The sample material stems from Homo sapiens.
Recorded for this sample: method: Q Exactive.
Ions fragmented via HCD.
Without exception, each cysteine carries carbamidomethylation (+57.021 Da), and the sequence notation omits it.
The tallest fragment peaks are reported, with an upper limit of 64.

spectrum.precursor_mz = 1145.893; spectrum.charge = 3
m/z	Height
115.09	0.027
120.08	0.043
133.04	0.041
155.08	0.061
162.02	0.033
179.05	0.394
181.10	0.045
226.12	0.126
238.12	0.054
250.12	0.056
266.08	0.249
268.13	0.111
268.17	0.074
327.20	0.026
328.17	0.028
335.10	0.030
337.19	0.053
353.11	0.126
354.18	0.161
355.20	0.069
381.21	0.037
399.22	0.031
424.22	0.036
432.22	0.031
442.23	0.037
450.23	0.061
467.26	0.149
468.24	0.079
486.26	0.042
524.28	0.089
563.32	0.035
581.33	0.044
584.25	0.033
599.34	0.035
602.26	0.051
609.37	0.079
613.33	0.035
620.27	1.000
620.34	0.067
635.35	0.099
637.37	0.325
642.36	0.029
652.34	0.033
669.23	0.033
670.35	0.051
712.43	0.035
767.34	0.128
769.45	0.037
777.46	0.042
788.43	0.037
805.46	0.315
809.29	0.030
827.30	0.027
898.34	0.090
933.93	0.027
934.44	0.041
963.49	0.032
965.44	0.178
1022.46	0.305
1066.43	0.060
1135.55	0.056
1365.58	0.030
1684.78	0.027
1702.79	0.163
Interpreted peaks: 179.05: y1, 266.08: y2, 353.11: y3, 620.27: y6, 767.34: y7, 965.44: y9, 1022.46: y10, 1135.55: y11, 268.17: b3, 524.28: b5, 637.37: b6, 805.46: b8, 1702.79: b17, 335.10: y3-H2O, 602.26: y6-H2O, 620.34: b6-NH3, 788.43: b8-NH3, 1684.78: b17-H2O, 609.37: a6, 777.46: a8, 155.08: internal GP, 226.12: internal PQ, 354.18: internal PQQ, 355.20: internal PGLS, 399.22: internal PSTL, 442.23: internal PGLSS, 467.26: internal LPQQ, 486.26: internal PSTLS, 599.34: internal PSTLSL, 613.33: internal PTFPGL, 635.35: internal PQQLPA, 669.23: internal PPDEDD, 120.08: Imm-F, 133.04: Imm-C(cam)
Sequences that fit:
- GLPQQLPAPPDEDDSAAPSTLSLLGPTFPGLSSC (confidence 90%)
Modified residues: only the fixed ones
Monoisotopic mass: 3434.6552 Da
Intensity explained: 78%
Source protein: Androgen receptor (AR, P10275)
Neutral mass: 3434.657 Da